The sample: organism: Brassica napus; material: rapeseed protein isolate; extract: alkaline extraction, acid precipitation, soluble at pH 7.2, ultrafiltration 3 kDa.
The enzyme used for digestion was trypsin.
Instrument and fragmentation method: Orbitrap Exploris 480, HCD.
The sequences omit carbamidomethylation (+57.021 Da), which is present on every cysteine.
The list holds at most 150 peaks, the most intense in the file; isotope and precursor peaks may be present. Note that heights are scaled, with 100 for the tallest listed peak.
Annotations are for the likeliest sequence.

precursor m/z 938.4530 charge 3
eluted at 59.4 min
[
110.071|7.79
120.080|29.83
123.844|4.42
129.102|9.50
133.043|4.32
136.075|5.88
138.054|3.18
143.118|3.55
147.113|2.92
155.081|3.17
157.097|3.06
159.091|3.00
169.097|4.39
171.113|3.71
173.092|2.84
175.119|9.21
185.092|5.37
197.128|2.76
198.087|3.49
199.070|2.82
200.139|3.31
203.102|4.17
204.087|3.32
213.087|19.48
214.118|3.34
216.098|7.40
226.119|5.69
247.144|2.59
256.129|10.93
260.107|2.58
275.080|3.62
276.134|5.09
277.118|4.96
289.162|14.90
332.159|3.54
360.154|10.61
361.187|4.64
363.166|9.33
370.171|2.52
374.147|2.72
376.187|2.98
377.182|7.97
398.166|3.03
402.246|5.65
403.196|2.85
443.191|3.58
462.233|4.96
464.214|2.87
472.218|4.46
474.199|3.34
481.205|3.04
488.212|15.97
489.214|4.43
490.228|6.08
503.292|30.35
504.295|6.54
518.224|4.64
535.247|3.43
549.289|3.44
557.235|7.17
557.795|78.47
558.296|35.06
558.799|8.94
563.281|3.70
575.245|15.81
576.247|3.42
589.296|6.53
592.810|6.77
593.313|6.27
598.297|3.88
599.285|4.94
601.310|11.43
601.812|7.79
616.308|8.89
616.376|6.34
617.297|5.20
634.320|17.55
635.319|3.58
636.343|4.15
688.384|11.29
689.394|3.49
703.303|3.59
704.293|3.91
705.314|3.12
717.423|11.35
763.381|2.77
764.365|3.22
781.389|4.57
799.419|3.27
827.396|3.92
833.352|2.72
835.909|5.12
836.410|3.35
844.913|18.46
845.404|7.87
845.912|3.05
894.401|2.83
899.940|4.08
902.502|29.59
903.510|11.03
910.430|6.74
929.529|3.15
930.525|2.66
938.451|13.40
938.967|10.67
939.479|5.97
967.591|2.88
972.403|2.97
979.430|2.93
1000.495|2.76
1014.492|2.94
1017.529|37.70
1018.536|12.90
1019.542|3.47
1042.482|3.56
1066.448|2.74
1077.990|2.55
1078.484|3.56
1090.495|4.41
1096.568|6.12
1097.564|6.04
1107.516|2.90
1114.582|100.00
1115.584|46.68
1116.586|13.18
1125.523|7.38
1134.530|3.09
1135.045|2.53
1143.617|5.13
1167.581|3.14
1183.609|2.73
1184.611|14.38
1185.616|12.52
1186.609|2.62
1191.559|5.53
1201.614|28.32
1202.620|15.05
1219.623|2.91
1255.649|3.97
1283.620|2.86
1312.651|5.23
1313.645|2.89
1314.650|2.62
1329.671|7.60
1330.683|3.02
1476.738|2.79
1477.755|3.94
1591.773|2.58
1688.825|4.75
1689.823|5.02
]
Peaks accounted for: Imm-F (120.080); b2-H2O (155.081); SP-CO internal (157.097); b2 (173.092); y1 (175.119); SP internal (185.092); SQ-H2O internal (198.087); TT internal (203.102); PD internal (213.087); NV internal (214.118); SQ internal (216.098); QP internal (226.119); VF internal (247.144); b3-H2O (256.129); FQ internal (276.134); FE internal (277.118); y2 (289.162); PDF internal (360.154); FNV internal (361.187); TFN internal (363.166); VFE internal (376.187); PN[Deamidated]GQ internal (398.166); y3 (402.246); b4-H2O (403.196); TFNV internal (462.233); TTFN internal (464.214); QPDF internal (488.212); QPDF internal iso1 (489.214); NVFE internal (490.228); y4 (503.292); y4 iso1 (504.295); b5-NH3 (518.224); b5 (535.247); y10^2 (557.795); y10^2 iso1 (558.296); y10^2 iso2 (558.799); PDFQS internal (575.245); PDFQS internal iso1 (576.247); y11^2 (601.310); y11^2 iso1 (601.812); b6-H2O (616.308); y5 (616.376); b6-NH3 (617.297); b6 (634.320); b6 iso1 (635.319); y6 (717.423); b7-H2O (763.381); b7-NH3 (764.365); b7 (781.389); y15-H2O^2 (835.909); y15-H2O^2 iso1 (836.410); y15^2 (844.913); y16-H2O^2 (899.940); y8 (902.502); y8 iso1 (903.510); b8 (910.430); precursor^3 (938.451); y9-NH3 (1000.495); y9 (1017.529); y9 iso1 (1018.536); y9 iso2 (1019.542); y10-H2O (1096.568); y10-H2O iso1 (1097.564); b10-H2O (1107.516); y10 (1114.582); y10 iso1 (1115.584); y10 iso2 (1116.586); b10 (1125.523); y11-H2O (1183.609); y11 (1201.614); y11 iso1 (1202.620); y12-NH3 (1312.651); y12-NH3 iso1 (1313.645); y12-NH3 iso2 (1314.650); y12 (1329.671); y12 iso1 (1330.683); y13 (1476.738); y14 (1591.773); y15 (1688.825); y15 iso1 (1689.823)
Rank 1: ATTFNVFESQPDFQSPN[Deamidated]GQTITINR
How sure: very high
PTMs: deamidation on N17
Calculated mass: 2812.3304 Da
Mass error: +2.4 ppm
Cleavages seen: 19 of 24
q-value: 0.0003
Measured neutral mass: 2812.337 Da